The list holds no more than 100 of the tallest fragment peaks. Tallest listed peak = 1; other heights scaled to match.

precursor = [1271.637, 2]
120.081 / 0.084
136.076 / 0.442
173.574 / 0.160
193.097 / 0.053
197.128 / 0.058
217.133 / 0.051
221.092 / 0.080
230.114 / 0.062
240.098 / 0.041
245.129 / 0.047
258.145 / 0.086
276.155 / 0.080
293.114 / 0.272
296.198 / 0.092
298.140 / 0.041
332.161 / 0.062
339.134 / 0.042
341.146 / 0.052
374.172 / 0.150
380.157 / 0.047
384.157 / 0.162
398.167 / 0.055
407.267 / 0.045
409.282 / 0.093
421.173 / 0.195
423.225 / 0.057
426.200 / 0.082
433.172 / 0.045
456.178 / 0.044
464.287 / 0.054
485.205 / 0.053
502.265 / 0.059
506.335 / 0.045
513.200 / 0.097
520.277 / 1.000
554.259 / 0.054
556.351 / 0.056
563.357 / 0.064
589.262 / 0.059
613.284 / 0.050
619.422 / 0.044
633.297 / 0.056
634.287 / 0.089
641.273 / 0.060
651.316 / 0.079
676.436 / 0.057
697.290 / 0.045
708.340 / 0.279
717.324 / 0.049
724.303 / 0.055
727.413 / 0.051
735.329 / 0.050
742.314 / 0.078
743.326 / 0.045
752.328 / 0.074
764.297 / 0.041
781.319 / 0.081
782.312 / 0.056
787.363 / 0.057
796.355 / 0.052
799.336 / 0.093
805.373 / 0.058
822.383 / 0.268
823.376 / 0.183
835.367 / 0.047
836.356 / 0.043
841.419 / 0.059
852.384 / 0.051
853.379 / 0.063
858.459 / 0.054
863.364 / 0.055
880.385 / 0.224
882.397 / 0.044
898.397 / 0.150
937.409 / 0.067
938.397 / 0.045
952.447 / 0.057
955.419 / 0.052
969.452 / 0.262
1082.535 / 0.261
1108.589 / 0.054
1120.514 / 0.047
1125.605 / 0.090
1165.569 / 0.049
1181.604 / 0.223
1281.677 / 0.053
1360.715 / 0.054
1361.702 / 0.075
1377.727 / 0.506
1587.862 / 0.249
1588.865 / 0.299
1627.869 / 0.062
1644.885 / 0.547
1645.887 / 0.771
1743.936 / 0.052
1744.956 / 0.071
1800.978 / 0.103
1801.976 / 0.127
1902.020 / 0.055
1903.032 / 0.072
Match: GYYEQTGVGPLPVVLFNGMPFEK
Estimated confidence: very strong
Runners-up: -
PTMs: none; Formula: C120H176N26O33S; Share of listed intensity explained: 74%; Cleavages seen: 17 of 22; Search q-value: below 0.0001; Protein: UDP-glucose:glycoprotein glucosyltransferase 1 (Uggt1, Q6P5E4); Measured neutral mass: 2541.259 Da
Identified fragments:
* 120.081 = imm F
* 136.076 = imm Y
* 193.097 = a2
* 197.128 = int PV
* 217.133 = int PF-28
* 221.092 = b2
* 230.114 = int QT
* 245.129 = int PF
* 258.145 = y2-18
* 276.155 = y2
* 293.114 = int YE
* 296.198 = int PVV
* 374.172 = int PFE
* 384.157 = b3
* 407.267 = int PLPV
* 409.282 = int LPVV
* 421.173 = int YEQ
* 423.225 = y3
* 456.178 = int YYE
* 485.205 = a4
* 502.265 = y4-18
* 506.335 = int PLPVV
* 513.200 = b4
* 520.277 = y4
* 556.351 = int PVVLF
* 619.422 = int PLPVVL
* 634.287 = y5-17
* 651.316 = y5
* 708.340 = y6
* 724.303 = b6-18
* 781.319 = b7-18
* 822.383 = y7
* 880.385 = b8-18
* 898.397 = b8
* 937.409 = b9-18
* 938.397 = b9-17
* 955.419 = b9
* 969.452 = y8
* 1082.535 = y9
* 1181.604 = y10
* 1377.727 = y12
* 1587.862 = y14
* 1588.865 = y14 M+1
* 1627.869 = y15-17
* 1644.885 = y15
* 1645.887 = y15 M+1
* 1800.978 = y17
* 1801.976 = y17 M+1
* 1902.020 = y18
* 1903.032 = y18 M+1

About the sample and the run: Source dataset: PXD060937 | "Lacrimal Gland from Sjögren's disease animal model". The material is from Mus musculus. Sample conditions: material: lacrimal gland; strain: BALB/c; health: healthy control; time: 38 weeks of age; extract: urea lysate, S-Trap tryptic digest. Digested with trypsin. Acquisition: HCD on Orbitrap Fusion ETD.